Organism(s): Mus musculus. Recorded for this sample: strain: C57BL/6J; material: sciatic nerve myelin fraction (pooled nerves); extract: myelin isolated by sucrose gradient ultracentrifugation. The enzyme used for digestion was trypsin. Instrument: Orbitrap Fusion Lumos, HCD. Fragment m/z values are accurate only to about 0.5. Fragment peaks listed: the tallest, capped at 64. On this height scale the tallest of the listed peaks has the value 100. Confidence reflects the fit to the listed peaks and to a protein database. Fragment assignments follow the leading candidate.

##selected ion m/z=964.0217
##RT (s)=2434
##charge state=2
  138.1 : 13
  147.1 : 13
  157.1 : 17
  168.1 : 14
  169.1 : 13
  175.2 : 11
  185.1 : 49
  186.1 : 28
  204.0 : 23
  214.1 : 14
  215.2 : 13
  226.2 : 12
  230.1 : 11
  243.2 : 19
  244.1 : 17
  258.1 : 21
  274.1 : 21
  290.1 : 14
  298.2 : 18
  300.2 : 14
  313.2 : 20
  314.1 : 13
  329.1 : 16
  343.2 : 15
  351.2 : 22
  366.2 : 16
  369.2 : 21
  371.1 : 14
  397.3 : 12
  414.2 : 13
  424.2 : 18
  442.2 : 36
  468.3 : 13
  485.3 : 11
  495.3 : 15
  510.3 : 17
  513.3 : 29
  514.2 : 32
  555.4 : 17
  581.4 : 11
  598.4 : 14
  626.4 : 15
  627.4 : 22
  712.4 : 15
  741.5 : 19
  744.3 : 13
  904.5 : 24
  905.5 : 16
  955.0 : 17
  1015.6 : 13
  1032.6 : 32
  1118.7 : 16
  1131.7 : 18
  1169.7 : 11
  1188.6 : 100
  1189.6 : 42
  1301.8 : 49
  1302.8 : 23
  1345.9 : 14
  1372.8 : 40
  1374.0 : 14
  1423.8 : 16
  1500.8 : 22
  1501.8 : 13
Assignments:
147.1	y1
351.2	y3
514.2	y4
627.4	y5
741.5	y6
904.5	y7
1032.6	y8
1131.7	y9
1188.6	y10
1301.8	y11
1372.8	y12
1500.8	y14
185.1	b2
298.2	b3
555.4	b6
626.4	b7
1015.6	y8-NH3
1169.7	b12-NH3
157.1	a2
598.4	a7
955.0	precursor-H2O^2
905.5	y7 13C
1189.6	y10 13C
1302.8	y11 13C
1374.0	y12 13C
1501.8	y14 13C
Candidate: LALEGAALGVQYNLYGFK
Confidence: 99%
PTMs: none; Formula: C91H139N21O25; Share of listed intensity explained: 52%; Bond coverage: 14 of 17; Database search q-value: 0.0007; Order not shown by the fragments: L1-A2, G5-A6, G16-F17